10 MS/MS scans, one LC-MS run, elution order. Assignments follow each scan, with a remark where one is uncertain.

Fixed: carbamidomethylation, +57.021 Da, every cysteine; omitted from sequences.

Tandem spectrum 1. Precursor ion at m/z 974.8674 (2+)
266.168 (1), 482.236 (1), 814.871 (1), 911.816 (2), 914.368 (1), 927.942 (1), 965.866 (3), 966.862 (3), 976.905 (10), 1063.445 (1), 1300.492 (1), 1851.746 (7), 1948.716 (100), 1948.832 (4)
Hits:
1) HKSES[+79.9663]PCESPY[+79.9663]PNEK, very weak, 30%
2) HKSES[+79.9663]PCES[+79.9663]PYPNEK, very weak, 25%
Peak annotations for the leading candidate: 914.368 y7; 1300.492 y10; 482.236 b4; 965.866 prec-H2O²⁺; 1948.716 prec

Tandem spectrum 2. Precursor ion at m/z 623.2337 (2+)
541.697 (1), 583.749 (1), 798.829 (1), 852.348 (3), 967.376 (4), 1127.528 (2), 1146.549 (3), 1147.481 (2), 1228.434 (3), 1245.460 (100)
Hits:
1) YDDY[+79.9663]DRYR, moderate, 70%
2) YDDYDRY[+79.9663]R, very weak, 20%
Protein match: Serine/arginine-rich splicing factor 10 (SRSF10, O75494)
Peak annotations for the leading candidate: 852.348 y5; 967.376 y6; 541.697 y7²⁺; 1245.460 prec

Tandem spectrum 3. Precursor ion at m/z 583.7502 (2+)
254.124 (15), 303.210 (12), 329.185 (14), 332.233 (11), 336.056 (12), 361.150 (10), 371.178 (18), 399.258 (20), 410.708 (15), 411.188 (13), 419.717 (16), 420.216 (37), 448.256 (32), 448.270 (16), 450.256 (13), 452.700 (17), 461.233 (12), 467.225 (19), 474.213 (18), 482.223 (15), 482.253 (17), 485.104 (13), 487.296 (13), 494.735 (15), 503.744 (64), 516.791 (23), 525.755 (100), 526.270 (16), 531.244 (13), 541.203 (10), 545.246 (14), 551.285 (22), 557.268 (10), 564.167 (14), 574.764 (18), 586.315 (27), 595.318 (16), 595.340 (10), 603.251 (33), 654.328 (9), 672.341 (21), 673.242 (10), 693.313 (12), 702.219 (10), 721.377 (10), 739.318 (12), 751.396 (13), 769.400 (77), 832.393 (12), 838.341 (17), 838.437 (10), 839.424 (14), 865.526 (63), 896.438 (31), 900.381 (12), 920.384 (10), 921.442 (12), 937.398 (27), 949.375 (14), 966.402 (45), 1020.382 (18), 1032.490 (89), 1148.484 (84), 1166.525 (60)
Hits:
1) ETS[+79.9663]PSHPGFK, strong, 85%
PTMs: phosphorylation on S3 | Theoretical neutral mass: 1165.4805 Da | Precursor error: +4.6 ppm | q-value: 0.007 | Protein match: Transforming acidic coiled-coil-containing protein 2 (TACC2, O95359)
Peak annotations: 448.256 y4; 672.341 y6; 769.400 y7; 1020.382 b9; 654.328 y6-H2O; 751.396 y7-H2O; 838.437 y8-H3PO4; 419.717 y8-H3PO4²⁺; 564.167 b5-H2O

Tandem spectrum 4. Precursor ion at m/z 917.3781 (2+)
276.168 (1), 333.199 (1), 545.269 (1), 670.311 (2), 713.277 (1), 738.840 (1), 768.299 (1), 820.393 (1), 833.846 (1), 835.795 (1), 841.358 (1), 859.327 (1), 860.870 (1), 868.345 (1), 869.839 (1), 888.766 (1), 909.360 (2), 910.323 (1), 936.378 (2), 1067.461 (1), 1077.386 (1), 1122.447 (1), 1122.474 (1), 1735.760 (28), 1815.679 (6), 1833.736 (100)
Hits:
1) VCRNS[+79.9663]APASVS[+79.9663]PDGTR, strong, 85%
PTMs: phosphorylation on S5 and phosphorylation on S11 | Theoretical neutral mass: 1832.7278 Da | Precursor error: +7.6 ppm | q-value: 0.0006 | Protein match: Dedicator of cytokinesis protein 4 (DOCK4, Q8N1I0)
Peak annotations: 276.168 y2; 545.269 y5; 768.299 b6; 936.378 b8; 1122.474 b10; 738.840 y14-H3PO4²⁺; 859.327 y15-NH3²⁺; 670.311 b6-H3PO4; 1833.736 prec

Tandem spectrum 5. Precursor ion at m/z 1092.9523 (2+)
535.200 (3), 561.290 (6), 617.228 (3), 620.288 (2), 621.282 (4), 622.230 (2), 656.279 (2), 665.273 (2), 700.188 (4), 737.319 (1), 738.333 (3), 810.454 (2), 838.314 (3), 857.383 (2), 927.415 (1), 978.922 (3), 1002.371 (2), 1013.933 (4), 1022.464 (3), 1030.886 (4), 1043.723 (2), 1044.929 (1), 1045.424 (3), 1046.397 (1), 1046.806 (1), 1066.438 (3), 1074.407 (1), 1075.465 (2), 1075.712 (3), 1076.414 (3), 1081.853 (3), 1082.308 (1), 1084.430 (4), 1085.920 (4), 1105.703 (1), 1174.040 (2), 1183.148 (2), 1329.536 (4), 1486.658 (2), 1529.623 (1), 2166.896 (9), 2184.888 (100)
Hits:
1) NNPNESVTANAATNS[+79.9663]PSCTR, moderate, 75%
2) NNPNESVTANAAT[+79.9663]NSPSCTR, very weak, 15%
Protein match: Selenocysteine insertion sequence-binding protein 2 (SECISBP2, Q96T21)
Peak annotations for the leading candidate: 620.288 y5; 1002.371 y8; 1329.536 y12; 665.273 y12²⁺; 1529.623 y14; 978.922 y18²⁺; 656.279 b6; 927.415 b9; 737.319 b7-H2O; 1084.430 prec-NH3²⁺

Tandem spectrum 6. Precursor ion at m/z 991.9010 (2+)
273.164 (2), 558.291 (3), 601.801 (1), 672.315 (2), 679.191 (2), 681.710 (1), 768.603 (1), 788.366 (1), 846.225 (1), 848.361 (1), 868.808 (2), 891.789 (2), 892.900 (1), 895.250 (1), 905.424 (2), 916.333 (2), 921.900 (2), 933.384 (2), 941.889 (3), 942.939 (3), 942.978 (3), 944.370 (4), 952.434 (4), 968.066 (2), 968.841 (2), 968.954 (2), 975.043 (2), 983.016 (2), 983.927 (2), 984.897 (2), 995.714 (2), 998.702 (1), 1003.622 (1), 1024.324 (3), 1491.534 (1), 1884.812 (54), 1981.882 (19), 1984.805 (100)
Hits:
1) [-17.0265]-QES[+79.9663]DEESRPQNANYPR, strong, 90%
PTMs: cyclisation to pyroglutamate on the N-terminus and phosphorylation on S3 | Theoretical neutral mass: 1981.7803 Da | Precursor error: +3.6 ppm | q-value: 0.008 | Protein match: Transcription intermediary factor 1-alpha (TRIM24, O15164)
Peak annotations: 558.291 y9²⁺; 601.801 y10²⁺; 788.366 y13²⁺; 1024.324 b8

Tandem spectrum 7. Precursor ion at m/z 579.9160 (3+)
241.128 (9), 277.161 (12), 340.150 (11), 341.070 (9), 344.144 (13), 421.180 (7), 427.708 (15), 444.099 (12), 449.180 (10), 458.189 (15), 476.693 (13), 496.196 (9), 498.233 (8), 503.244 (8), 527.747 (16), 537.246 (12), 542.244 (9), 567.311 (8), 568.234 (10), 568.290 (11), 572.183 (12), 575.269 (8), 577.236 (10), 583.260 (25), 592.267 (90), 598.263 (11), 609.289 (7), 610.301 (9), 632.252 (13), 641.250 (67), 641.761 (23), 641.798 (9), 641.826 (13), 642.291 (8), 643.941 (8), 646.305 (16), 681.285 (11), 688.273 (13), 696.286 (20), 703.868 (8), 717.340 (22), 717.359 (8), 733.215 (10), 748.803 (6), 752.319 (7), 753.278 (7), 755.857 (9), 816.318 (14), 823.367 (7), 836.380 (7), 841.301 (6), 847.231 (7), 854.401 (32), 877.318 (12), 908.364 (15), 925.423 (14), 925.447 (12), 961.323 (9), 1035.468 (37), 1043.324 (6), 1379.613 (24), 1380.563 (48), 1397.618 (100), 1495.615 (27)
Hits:
1) ELDVEEAHAAS[+79.9663]TEEK, moderate, 65%
2) ELDVEEAHAAST[+79.9663]EEK, very weak, 30%
Protein match: m7GpppX diphosphatase (DCPS, Q96C86)
Peak annotations for the leading candidate: 476.693 y8²⁺; 641.250 y11²⁺; 1380.563 y12; 1495.615 y13; 575.269 y5-H3PO4; 646.305 y6-H3PO4; 717.340 y7-H3PO4; 854.401 y8-H3PO4; 427.708 y8-H3PO4²⁺; 925.447 y9-H3PO4; 527.747 y10-H3PO4²⁺; 592.267 y11-H3PO4²⁺; 632.252 y11-H2O²⁺; 641.798 y12-H3PO4²⁺; 1397.618 y13-H3PO4; 755.857 y14-H3PO4²⁺; 340.150 b3-H2O; 344.144 int(DVE)

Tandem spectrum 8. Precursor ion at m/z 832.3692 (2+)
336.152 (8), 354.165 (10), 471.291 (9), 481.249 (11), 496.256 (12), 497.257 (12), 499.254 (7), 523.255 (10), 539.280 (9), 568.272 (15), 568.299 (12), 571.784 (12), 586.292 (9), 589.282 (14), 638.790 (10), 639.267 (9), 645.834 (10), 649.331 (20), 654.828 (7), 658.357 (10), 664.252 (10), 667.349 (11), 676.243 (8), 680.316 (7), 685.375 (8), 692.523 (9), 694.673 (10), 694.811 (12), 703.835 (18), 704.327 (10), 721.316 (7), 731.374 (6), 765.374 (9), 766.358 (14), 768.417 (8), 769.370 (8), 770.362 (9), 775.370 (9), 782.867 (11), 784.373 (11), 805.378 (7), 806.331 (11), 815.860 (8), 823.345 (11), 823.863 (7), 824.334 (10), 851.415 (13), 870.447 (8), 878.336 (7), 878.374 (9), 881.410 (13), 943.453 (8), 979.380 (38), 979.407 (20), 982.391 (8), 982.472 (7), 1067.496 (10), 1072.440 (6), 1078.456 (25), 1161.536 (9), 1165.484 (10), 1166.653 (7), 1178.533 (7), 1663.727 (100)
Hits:
1) EQLQSVTTNS[+79.9663]GYTR, moderate, 65%
2) EQLQSVTT[+79.9663]NSGYTR, very weak, 20%
Protein match: TP53-binding protein 1 (TP53BP1, Q12888)
Peak annotations for the leading candidate: 496.256 y4; 878.336 y7; 979.380 y8; 1078.456 y9; 1165.484 y10; 499.254 b4; 586.292 b5; 881.410 y8-H3PO4; 1067.496 y10-H3PO4; 654.828 y12-H3PO4²⁺; 694.811 y12-H2O²⁺; 354.165 b3-NH3; 481.249 b4-H2O; 568.272 b5-H2O; 667.349 b6-H2O; 769.370 b7-NH3; 823.863 prec-NH3²⁺; 1663.727 prec

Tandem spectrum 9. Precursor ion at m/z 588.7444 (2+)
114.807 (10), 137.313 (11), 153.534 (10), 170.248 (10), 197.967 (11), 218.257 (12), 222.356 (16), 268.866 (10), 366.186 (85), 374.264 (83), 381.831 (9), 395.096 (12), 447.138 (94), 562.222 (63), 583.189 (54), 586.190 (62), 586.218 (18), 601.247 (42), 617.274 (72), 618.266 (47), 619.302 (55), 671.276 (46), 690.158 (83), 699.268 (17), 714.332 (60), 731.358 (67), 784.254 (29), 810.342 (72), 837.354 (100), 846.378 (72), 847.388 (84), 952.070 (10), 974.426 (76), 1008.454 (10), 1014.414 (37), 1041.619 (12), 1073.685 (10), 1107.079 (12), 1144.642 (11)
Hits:
1) DSEDIY[+79.9663]NLK, strong, 90%
PTMs: phosphorylation on Y6 | Theoretical neutral mass: 1175.4748 Da | Precursor error: -0.4 ppm | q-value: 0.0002 | Protein match: Carboxymethylenebutenolidase homolog (CMBL, Q96DG6)
Peak annotations: 617.274 y4; 974.426 y7; 447.138 b4

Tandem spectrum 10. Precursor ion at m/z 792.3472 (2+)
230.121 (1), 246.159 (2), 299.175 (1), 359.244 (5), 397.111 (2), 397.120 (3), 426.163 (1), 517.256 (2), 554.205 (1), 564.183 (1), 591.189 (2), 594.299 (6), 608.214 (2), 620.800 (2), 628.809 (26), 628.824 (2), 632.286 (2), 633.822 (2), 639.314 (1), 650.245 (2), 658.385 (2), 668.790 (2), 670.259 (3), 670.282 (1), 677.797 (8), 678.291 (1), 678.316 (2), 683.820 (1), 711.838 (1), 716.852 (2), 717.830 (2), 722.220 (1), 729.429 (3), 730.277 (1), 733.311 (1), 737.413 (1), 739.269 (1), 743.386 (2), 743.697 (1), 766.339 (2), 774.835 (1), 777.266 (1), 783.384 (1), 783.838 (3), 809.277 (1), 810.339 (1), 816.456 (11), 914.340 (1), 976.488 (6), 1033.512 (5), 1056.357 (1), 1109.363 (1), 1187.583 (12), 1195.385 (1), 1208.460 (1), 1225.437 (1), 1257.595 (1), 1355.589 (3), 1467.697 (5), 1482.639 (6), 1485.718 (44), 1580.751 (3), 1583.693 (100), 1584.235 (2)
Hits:
1) TQS[+79.9663]PGGCSAEAVLAR, very strong, 99%
PTMs: phosphorylation on S3 | Theoretical neutral mass: 1582.6811 Da | Precursor error: -0.8 ppm | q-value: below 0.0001 | Protein match: Protein HEXIM2 (HEXIM2, Q96MH2)
Peak annotations: 246.159 y2; 359.244 y3; 658.385 y6; 729.429 y7; 816.456 y8; 976.488 y9; 1033.512 y10; 517.256 y10²⁺; 1187.583 y12; 594.299 y12²⁺; 677.797 y13²⁺; 1482.639 y14; 397.111 b3; 608.214 b6; 1225.437 b12; 628.809 y13-H3PO4²⁺; 668.790 y13-H2O²⁺; 733.311 y14-NH3²⁺; 591.189 b6-NH3; 670.259 b7-H3PO4; 1109.363 b11-NH3; 783.838 prec-NH3²⁺; 1583.693 prec

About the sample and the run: Biological source: Homo sapiens. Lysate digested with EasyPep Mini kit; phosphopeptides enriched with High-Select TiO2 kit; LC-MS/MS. The sample: strain: HEK293T; material: cell lysate; extract: TiO2 phosphopeptide enrichment. The sample was digested using trypsin.